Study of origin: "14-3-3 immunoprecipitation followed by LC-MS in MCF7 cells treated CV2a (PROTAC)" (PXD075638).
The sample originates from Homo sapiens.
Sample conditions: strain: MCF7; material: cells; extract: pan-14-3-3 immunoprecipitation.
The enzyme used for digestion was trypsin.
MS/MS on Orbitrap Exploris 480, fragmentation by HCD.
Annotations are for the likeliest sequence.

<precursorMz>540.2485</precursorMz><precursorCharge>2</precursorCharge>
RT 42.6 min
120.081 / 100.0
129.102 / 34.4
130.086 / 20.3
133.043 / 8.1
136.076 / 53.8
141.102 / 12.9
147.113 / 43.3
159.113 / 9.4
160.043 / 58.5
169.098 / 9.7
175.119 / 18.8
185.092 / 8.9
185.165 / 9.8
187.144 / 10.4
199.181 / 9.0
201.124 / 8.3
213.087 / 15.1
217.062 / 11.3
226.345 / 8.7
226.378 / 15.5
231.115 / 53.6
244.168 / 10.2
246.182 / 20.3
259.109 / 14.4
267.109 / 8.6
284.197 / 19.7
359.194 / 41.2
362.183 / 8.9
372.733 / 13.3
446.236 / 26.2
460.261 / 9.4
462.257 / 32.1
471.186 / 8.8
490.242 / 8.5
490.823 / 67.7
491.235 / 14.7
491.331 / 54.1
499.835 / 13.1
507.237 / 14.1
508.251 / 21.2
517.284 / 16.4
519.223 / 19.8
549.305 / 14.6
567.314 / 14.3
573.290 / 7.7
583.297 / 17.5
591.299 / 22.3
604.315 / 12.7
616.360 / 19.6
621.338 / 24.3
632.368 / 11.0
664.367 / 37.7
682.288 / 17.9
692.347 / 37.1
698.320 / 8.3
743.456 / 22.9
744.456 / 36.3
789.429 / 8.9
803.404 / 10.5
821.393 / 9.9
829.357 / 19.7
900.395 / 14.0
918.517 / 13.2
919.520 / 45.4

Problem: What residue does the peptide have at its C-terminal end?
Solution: K, lysine.

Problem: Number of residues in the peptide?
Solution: 9 residues in total.

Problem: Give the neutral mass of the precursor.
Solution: M = (m/z − 1.00728) × 2 = 1078.482 Da.

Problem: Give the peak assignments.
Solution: immonium F (120.081), a2 (231.115), y1 (147.113), y6 (692.347), y1-H2O (129.102), y4 (462.257), y5 (591.299), y2 (246.182), y1-NH3 (130.086), b2 (259.109), y7 (821.393), b4-H2O (471.186), y5-H2O (573.290)

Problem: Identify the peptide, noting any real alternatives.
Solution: [Gln->pyro-Glu]-QFETESEVK (almost certain)
Probably co-isolated: QLHEIPAFYC[Carbamidomethyl]PDK, 3+, precursor 539.93. Ions: y3 (359.194), b4 (508.251), y4 (519.223), b5 (621.338), y5 (682.288), b7 (789.429), y6 (829.357), y7 (900.395)